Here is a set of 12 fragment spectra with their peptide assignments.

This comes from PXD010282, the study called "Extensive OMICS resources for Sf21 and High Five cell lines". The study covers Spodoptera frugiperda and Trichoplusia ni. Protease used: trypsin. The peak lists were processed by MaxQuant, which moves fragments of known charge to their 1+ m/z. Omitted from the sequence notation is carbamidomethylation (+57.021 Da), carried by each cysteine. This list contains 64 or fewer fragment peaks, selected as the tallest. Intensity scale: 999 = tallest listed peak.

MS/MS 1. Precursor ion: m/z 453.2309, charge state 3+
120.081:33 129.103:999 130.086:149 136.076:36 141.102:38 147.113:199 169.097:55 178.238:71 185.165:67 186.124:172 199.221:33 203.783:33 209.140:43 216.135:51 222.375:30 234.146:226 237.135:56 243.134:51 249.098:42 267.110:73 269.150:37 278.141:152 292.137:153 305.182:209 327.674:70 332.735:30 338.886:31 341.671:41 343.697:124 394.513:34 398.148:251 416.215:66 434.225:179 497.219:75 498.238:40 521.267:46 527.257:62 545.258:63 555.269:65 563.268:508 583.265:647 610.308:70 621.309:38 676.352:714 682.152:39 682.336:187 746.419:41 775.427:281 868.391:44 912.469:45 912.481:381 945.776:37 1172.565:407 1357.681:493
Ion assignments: y(1) 147.113, y(2) 234.146, y(3) 305.182, y(4) 434.225, y(5) 563.268, y(6) 676.352, y(7) 775.427, y(8) 912.481, y(9)++ 521.267, y(10) 1172.565, b(2) 186.124, b(5) 583.265, b(5)++ 292.137, b(6) 682.336, b(6)++ 341.671, b(9)++ 527.257, y(1)-H2O 129.103, y(1)-NH3 130.086, y(2)-H2O 216.135, y(4)-H2O 416.215, y(5)-H2O 545.258, b(2)-NH3 169.097, a(5) 555.269, p 1357.681, HV-CO internal 209.140, HV internal 237.135, IE internal 243.134, EH-H2O internal 249.098, EH internal 267.110, MEH internal 398.148, MEHV internal 497.219
Proposed sequence: GKMEHVIEEASK
Assignment confidence: 99%
Calculated mass: 1356.6708 Da; Cleavages seen: 10 of 11; Residues whose order the peaks leave open: G1-K2

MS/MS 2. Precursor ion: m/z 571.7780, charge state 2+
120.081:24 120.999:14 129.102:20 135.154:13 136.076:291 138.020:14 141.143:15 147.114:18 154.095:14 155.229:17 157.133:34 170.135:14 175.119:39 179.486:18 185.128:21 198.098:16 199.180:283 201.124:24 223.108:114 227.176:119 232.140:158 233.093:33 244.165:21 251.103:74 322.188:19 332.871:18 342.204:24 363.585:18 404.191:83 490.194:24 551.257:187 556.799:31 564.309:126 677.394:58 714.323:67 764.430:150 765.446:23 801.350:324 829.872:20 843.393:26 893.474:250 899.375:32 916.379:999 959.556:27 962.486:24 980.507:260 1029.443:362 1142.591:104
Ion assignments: y(1) 175.119, y(2) 232.140, y(4) 404.191, y(5) 551.257, y(6) 714.323, y(7) 801.350, y(8) 916.379, y(9) 1029.443, b(2) 227.176, b(3) 342.204, a(2) 199.180, SY-CO internal 223.108, SY-H2O internal 233.093, SY internal 251.103, F immonium 120.081, Y immonium 136.076
Proposed sequence: LLDSYFGDGR
Assignment confidence: 99%
Calculated mass: 1141.5404 Da; Cleavages seen: 8 of 9; From protein: S-adenosylmethionine decarboxylase proenzyme (LOC113503990, A0A7E5WP75); Taxon: Trichoplusia ni; Residues whose order the peaks leave open: G7-D8

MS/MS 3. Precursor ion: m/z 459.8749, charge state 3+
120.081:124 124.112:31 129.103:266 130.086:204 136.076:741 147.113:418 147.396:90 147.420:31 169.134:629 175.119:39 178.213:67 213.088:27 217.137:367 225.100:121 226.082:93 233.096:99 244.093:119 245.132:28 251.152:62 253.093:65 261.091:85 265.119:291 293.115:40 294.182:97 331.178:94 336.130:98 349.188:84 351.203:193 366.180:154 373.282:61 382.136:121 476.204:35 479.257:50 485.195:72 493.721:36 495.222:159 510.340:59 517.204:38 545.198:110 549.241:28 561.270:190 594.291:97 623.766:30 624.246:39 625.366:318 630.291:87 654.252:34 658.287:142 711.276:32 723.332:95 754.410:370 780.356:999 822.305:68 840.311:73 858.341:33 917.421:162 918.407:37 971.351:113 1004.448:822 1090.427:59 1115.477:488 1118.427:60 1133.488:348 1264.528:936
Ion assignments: y(1) 147.113, y(2) 294.182, y(3) 351.203, y(5) 594.291, y(6) 723.332, y(7) 780.356, y(8) 917.421, y(9) 1004.448, y(10) 1133.488, y(11) 1264.528, b(2) 245.132, y(1)-H2O 129.103, y(1)-NH3 130.086, y(9)-H2O++ 493.721, y(10)-H2O 1115.477, y(11)-H2O++ 623.766, a(2) 217.137, SH internal 225.100, EN-H2O internal 226.082, ME-CO internal 233.096, EN internal 244.093, ME internal 261.091, F immonium 120.081
Proposed sequence: LMESHGENEGFK
Assignment confidence: 99%
Calculated mass: 1376.6031 Da; Cleavages seen: 10 of 11; From protein: Autophagy protein 5 (LOC113492520, A0A7E5VC33); Taxon: Trichoplusia ni; Residues whose order the peaks leave open: N8-E9

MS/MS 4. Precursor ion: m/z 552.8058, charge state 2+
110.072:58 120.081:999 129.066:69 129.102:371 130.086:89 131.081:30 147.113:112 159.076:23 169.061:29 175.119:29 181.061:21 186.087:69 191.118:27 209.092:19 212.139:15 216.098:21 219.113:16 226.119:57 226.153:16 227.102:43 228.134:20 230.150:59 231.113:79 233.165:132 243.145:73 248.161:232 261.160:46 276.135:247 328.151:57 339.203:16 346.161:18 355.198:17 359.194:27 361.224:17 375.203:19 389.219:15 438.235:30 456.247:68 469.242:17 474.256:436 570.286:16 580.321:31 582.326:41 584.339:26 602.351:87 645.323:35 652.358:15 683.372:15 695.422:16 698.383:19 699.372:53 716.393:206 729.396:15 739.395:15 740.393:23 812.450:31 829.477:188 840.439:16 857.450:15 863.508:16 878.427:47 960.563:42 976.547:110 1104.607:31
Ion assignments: y(1) 147.113, y(2) 248.161, y(4) 474.256, y(5) 602.351, y(6) 716.393, y(7) 829.477, y(8) 976.547, b(2) 129.066, b(3) 276.135, b(4) 389.219, b(8) 857.450, y(1)-H2O 129.102, y(1)-NH3 130.086, y(2)-H2O 230.150, y(3)-H2O 359.194, y(4)-H2O 456.247, y(5)-H2O 584.339, y(6)-H2O 698.383, y(6)-NH3 699.372, y(7)-NH3 812.450, a(4) 361.224, p 1104.607, AF-CO internal 191.118, PE-H2O internal 209.092, AF internal 219.113, KP internal 226.153, PE internal 227.102, LN internal 228.134, FL-CO internal 233.165, NK internal 243.145, FL internal 261.160, PET internal 328.151, KPE internal 355.198, FLN internal 375.203, NKPE internal 469.242, F immonium 120.081
Proposed sequence: GAFLNKPETK
Assignment confidence: 99%
Calculated mass: 1103.5975 Da; Cleavages seen: 7 of 9; Residues whose order the peaks leave open: G1-A2, P7-E8

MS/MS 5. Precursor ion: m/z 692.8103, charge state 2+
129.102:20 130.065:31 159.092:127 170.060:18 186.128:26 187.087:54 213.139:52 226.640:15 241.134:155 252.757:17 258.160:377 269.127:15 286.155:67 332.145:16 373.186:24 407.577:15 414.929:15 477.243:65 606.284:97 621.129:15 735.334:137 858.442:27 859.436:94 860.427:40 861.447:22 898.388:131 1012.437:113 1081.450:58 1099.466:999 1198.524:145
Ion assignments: y(4) 477.243, y(5) 606.284, y(6) 735.334, y(7) 898.388, y(8) 1012.437, y(9) 1099.466, y(10) 1198.524, b(2) 286.155, b(3) 373.186, y(9)-H2O 1081.450, a(2) 258.160, W immonium 159.092
Proposed sequence: WVSNYEESQSR
Assignment confidence: 99%
Calculated mass: 1383.6055 Da; Cleavages seen: 7 of 10; Residues whose order the peaks leave open: S8-R11

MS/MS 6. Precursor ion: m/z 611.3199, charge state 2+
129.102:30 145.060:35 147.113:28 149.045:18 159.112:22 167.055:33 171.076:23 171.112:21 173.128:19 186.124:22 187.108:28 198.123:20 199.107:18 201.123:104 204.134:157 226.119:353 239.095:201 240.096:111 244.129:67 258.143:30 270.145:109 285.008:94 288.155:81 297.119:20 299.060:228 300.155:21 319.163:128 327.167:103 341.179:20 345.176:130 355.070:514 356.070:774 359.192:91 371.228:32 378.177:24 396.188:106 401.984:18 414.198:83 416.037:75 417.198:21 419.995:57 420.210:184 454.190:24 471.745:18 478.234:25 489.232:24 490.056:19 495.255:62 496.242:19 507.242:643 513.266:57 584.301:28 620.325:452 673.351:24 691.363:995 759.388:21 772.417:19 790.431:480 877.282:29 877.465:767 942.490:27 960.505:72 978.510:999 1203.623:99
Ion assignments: y(1) 147.113, y(2) 204.134, y(3) 319.163, y(4) 420.210, y(5) 507.242, y(6) 620.325, y(7) 691.363, y(8) 790.431, y(9) 877.465, y(10) 978.510, b(2) 145.060, b(3) 244.129, b(4) 345.176, y(1)-H2O 129.102, y(2)-H2O 186.124, y(2)-NH3 187.108, y(5)-H2O 489.232, y(7)-H2O 673.351, y(8)-H2O 772.417, y(10)-H2O 960.505, b(3)-H2O 226.119, b(4)-H2O 327.167, b(5)-H2O 414.198, b(6)-H2O 513.266, b(7)-H2O 584.301, VA internal 171.112, VT-CO internal 173.128, VT internal 201.123, SVA internal 258.143, SVT-H2O internal 270.145, SVT internal 288.155, TSVA internal 359.192, SVAI internal 371.228, ISTD internal 417.198
Proposed sequence: GSVTSVAISTDGK
Assignment confidence: 99%
Calculated mass: 1220.6248 Da; Cleavages seen: 11 of 12; From protein: U3 small nucleolar RNA-interacting protein 2 (LOC113492116, A0A7E5VAB7); Taxon: Trichoplusia ni; Residues whose order the peaks leave open: G1-S2

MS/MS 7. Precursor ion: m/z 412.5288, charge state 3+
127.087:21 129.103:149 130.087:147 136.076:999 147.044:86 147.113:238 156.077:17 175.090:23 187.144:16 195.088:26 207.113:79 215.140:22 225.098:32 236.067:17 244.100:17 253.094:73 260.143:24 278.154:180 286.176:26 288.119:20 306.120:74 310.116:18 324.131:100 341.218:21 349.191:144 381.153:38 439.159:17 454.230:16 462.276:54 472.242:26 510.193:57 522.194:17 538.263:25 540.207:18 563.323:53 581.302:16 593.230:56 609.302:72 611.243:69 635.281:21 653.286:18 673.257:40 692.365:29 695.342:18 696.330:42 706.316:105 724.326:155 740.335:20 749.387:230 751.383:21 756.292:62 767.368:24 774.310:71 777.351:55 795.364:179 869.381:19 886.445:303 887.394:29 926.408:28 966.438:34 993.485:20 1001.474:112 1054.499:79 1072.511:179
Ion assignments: y(1) 147.113, y(2) 278.154, y(3) 349.191, y(4) 462.276, y(5) 563.323, y(6) 692.365, y(7) 749.387, y(8) 886.445, y(9) 1001.474, y(10) 1072.511, b(4)++ 244.100, b(6) 673.257, b(7) 774.310, b(8) 887.394, y(1)-H2O 129.103, y(1)-NH3 130.087, y(2)-H2O 260.143, y(10)-H2O 1054.499, b(7)-H2O 756.292, b(8)-H2O 869.381, a(2) 207.113, TL-CO internal 187.144, HG internal 195.088, TL internal 215.140, DH-CO internal 225.098, DH internal 253.094, TLA internal 286.176, GET internal 288.119, DHG internal 310.116, ADH internal 324.131, ADHG internal 381.153, DHGE internal 439.159, Y immonium 136.076
Proposed sequence: YADHGETLAMK
Assignment confidence: 99%
Calculated mass: 1234.5652 Da; Cleavages seen: 10 of 10; From protein: N-alpha-acetyltransferase 15, NatA auxiliary subunit-like isoform X1 (LOC113500141, A0A7E5W8V7); Taxon: Trichoplusia ni; Residues whose order the peaks leave open: none

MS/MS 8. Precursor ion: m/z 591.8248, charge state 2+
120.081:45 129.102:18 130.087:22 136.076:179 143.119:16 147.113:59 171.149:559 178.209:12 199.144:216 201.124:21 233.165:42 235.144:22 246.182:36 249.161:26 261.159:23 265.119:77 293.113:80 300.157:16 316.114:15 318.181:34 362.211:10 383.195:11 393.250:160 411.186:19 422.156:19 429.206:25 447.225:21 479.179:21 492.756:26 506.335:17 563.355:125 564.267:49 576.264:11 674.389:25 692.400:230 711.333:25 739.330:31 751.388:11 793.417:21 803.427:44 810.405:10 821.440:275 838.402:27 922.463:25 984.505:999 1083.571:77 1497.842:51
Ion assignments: y(1) 147.113, y(2) 246.182, y(3) 393.250, y(4) 506.335, y(5) 563.355, y(6) 692.400, y(7) 821.440, y(8) 984.505, y(8)++ 492.756, y(9) 1083.571, b(2) 199.144, b(3) 362.211, y(1)-H2O 129.102, y(1)-NH3 130.087, y(6)-H2O 674.389, y(7)-H2O 803.427, a(2) 171.149, IF-CO internal 233.165, IF internal 261.159, YE-CO internal 265.119, YE internal 293.113, EGI internal 300.157, EEG internal 316.114, GIF internal 318.181, YEE internal 422.156, EGIF internal 447.225, YEEG internal 479.179, F immonium 120.081, Y immonium 136.076
Proposed sequence: VVYEEGIFVK
Assignment confidence: 99%
Calculated mass: 1181.6332 Da; Cleavages seen: 9 of 9; Residues whose order the peaks leave open: none

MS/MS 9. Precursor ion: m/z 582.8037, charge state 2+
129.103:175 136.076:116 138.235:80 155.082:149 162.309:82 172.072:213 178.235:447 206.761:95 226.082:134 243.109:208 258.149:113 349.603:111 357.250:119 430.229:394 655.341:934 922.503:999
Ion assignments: y(4) 430.229, y(7) 655.341, y(10) 922.503, b(2) 172.072, b(3) 243.109, y(1)-H2O 129.103, b(3)-NH3 226.082, PG internal 155.082
Proposed sequence: NGAPGIPGAPGEK
Assignment confidence: 90%
Calculated mass: 1163.5935 Da; Cleavages seen: 4 of 12; From protein: Collagen alpha-1(IV) chain (LOC113501210, A0A7E5WBL6); Taxon: Trichoplusia ni; Residues whose order the peaks leave open: N1-G2, P4-I6, P7-A9, P10-K13

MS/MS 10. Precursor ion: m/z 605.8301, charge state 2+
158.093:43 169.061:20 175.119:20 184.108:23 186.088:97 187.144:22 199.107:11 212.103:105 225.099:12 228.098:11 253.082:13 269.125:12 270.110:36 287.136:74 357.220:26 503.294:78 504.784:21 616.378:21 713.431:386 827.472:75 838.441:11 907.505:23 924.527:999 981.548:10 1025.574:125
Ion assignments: y(1) 175.119, y(4) 503.294, y(5) 616.378, y(6) 713.431, y(6)++ 357.220, y(7) 827.472, y(8) 924.527, y(9) 1025.574, b(2) 186.088, b(3) 287.136, y(8)-NH3 907.505, b(2)-NH3 169.061, b(3)-H2O 269.125, b(3)-NH3 270.110, a(2) 158.093, PN-CO internal 184.108, TP internal 199.107, PN internal 212.103
Proposed sequence: NATPNPISQLR
Assignment confidence: 99%
Calculated mass: 1209.6466 Da; Cleavages seen: 7 of 10; From protein: Coiled-coil domain-containing protein 137 isoform X1 (LOC113494874, A0A7E5VLJ1); Taxon: Trichoplusia ni; Residues whose order the peaks leave open: N1-A2, S8-L10

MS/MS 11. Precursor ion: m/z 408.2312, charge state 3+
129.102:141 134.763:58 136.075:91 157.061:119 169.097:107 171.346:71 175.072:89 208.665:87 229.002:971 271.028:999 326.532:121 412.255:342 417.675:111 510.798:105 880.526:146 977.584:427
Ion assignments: y(4) 412.255, y(9) 880.526, y(10) 977.584, y(10)+++ 326.532, b(2) 175.072, y(1)-H2O 129.102, b(2)-H2O 157.061
Proposed sequence: SSAPAAKPTPPAK
Assignment confidence: 90%
Calculated mass: 1221.6717 Da; Cleavages seen: 4 of 12; From protein: Microtubule-associated protein 1A-like (LOC113508695, A0A7E5X2Y6); Taxon: Trichoplusia ni; Residues whose order the peaks leave open: A5-T9, P10-K13

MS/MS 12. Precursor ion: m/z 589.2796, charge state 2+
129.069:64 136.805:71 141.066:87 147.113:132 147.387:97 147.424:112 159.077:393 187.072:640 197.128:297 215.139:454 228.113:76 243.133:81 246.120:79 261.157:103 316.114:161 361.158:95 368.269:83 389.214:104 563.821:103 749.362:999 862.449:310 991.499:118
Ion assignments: y(1) 147.113, y(2) 261.157, y(3) 389.214, y(6) 749.362, y(7) 862.449, y(8) 991.499, b(2) 187.072, b(3) 316.114, a(2) 159.077, EI-CO internal 215.139, EI internal 243.133, ISC internal 361.158
Proposed sequence: GEEISCLQNK
Assignment confidence: 99%
Calculated mass: 1176.5445 Da; Cleavages seen: 6 of 9; From protein: Golgi apparatus protein 1 isoform X1 (LOC113501494, A0A7E5WCT9); Taxon: Trichoplusia ni; Residues whose order the peaks leave open: G1-E2, S5-L7